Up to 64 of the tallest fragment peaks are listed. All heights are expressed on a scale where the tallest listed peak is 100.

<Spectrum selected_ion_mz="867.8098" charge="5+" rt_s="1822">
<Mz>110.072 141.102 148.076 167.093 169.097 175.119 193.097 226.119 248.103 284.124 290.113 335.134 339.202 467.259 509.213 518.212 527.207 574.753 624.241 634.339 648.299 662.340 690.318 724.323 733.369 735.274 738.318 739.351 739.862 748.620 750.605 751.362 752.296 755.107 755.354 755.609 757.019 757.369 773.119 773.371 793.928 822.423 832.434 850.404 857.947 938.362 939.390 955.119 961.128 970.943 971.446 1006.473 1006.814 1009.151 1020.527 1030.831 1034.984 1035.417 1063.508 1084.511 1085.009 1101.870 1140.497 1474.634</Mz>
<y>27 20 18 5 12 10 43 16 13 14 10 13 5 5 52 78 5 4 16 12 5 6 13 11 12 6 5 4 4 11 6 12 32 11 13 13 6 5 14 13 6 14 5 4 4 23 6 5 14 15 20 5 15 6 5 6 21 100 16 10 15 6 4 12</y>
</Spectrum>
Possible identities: {"[+57.0215]-YNSC[+57.0215]RPNM[+15.9949]ALGHPQLQQVTSPSRPSHAVIPADQDC[+57.0215]SSR": 0.35}
Fragment assignments:
y1	175.12
y4	509.21
y5	624.24
y6	752.30
y8	938.36
y9	1035.42
y9++	518.21
y10++	574.75
b2	335.13
b12	1474.63
b16++	970.94
b17++	1034.98
b17+++	690.32
b18++	1084.51
b19+++	757.02
b26+++	1006.47
y6-NH3	735.27
a1	193.10
int. PA-CO	141.10
int. PA	169.10
int. PQ	226.12
int. PAD	284.12
int. PQL	339.20
int. PQLQ	467.26
int. PADQD	527.21
int. PSRPSH	662.34
imm. H	110.07
b16++ 13C	971.45
b26+++ 13C	1006.81
b18++ 13C	1085.01

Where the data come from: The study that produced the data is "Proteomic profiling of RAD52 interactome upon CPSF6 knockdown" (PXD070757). Sampled organism(s): Homo sapiens. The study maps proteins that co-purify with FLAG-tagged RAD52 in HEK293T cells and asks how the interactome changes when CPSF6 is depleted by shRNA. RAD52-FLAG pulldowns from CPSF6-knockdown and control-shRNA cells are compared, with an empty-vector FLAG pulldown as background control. Recorded for this sample: strain: HEK293T; material: cells; treatment: RAD52-FLAG bait; extract: anti-FLAG immunoprecipitation. The sample was digested using trypsin. Instrument and fragmentation method: Q Exactive, HCD.